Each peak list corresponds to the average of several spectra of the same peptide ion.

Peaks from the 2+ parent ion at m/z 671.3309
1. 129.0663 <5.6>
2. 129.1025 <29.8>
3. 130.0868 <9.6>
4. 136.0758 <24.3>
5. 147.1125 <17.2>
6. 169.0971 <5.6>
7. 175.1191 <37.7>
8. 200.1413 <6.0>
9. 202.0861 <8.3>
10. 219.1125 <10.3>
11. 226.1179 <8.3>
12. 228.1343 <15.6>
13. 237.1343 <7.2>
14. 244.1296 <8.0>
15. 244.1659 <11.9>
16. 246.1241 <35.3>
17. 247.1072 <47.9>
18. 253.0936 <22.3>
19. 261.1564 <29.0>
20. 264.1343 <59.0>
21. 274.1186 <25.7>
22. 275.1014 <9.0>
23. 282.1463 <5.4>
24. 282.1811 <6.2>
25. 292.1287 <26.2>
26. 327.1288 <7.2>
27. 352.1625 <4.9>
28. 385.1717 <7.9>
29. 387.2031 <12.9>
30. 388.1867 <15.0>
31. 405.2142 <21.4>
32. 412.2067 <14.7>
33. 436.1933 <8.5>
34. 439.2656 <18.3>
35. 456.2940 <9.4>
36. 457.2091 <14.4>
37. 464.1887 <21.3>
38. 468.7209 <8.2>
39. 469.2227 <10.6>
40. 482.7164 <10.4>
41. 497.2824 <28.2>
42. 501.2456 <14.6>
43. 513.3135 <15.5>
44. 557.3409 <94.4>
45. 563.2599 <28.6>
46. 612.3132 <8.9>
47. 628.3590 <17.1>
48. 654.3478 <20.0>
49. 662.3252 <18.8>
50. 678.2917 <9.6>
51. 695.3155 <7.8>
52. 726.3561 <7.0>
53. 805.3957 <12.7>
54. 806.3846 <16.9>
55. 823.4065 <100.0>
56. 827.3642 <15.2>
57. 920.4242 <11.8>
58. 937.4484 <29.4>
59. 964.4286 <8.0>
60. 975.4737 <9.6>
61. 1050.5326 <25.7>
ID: QYLNPNDHVNK [0.99]
Modified residues: none
Chemical formula: C58H88N18O19
Explained intensity: 63%
Cleavages seen: 8 of 10
From protein: Aspartate ammonia-lyase (aspA, P0AC38)
Taxon: Escherichia coli
Order taken from the database: Q1-Y2, H8-V9
Fragment assignments:
y1-H2O	129.10
y1-NH3	130.09
Imm-Y	136.08
y1	147.11
internal-LN-CO	200.14
internal-LN	228.13
internal-HV	237.13
y2-NH3	244.13
internal-DH	253.09
y2	261.16
a2	264.13
b2-H2O	274.12
b2-NH3	275.10
b2	292.13
internal-PND	327.13
internal-DHV	352.16
b3-H2O	387.20
b3-NH3	388.19
b3	405.21
y7^2+	412.21
internal-PNDH	464.19
y8^2+	469.22
b8-H2O^2+	482.72
y4	497.28
b4-H2O	501.25
internal-PNDHV	563.26
y5	612.31
p-H2O^2+	662.33
y6	726.36
y7-H2O	805.40
y7-NH3	806.38
y7	823.41
b7-H2O	827.36
y8-NH3	920.42
y8	937.45
b8-H2O	964.43
y9	1050.53

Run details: Material from Escherichia coli was analysed. The peptide ions were fragmented by HCD.